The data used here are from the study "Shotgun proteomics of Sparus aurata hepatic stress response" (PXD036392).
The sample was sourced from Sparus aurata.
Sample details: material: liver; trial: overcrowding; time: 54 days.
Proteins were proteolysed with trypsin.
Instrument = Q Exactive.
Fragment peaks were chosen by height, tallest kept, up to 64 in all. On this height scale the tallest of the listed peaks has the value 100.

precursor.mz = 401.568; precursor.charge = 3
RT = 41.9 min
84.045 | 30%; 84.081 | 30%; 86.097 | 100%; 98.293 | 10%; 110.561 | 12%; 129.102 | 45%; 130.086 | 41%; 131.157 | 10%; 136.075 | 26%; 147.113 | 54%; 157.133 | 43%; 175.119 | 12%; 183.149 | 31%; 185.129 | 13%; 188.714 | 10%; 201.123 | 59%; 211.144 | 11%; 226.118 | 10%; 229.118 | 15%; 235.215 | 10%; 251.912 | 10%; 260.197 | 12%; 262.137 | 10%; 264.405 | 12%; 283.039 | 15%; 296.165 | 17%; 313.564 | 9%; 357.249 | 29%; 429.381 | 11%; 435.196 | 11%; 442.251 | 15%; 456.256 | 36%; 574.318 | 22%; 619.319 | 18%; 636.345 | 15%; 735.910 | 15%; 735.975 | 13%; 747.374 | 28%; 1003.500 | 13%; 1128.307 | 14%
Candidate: AIRDYQVPLK 99%
Calculated mass: 1201.6819 Da
Bonds covered: 7 of 9
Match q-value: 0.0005
Protein: ATP-citrate synthase (ACLY, A0A671XM43)
Precursor neutral mass: 1201.682 Da
Residues whose order the peaks leave open: A1-I2, R3-D4
Ion assignments:
84.045 | 30% Q-NH3 immonium; 84.081 | 30% K-NH3 immonium; 86.097 | 100% L/I immonium; 98.293 | 10% ?; 110.561 | 12% ?; 129.102 | 45% y1-H2O; 130.086 | 41% y1-NH3; 131.157 | 10% ?; 136.075 | 26% Y immonium; 147.113 | 54% y1; 157.133 | 43% a2; 175.119 | 12% ?; 183.149 | 31% internal-PL-CO; 185.129 | 13% b2; 188.714 | 10% ?; 201.123 | 59% ?; 211.144 | 11% internal-PL; 226.118 | 10% ?; 229.118 | 15% ?; 235.215 | 10% ?; 251.912 | 10% ?; 260.197 | 12% y2; 262.137 | 10% ?; 264.405 | 12% ?; 283.039 | 15% ?; 296.165 | 17% ?; 313.564 | 9% ?; 357.249 | 29% y3; 429.381 | 11% ?; 435.196 | 11% internal-RDY; 442.251 | 15% ?; 456.256 | 36% b4; 574.318 | 22% ?; 619.319 | 18% b5; 636.345 | 15% ?; 735.910 | 15% ?; 735.975 | 13% ?; 747.374 | 28% b6; 1003.500 | 13% ?; 1128.307 | 14% ?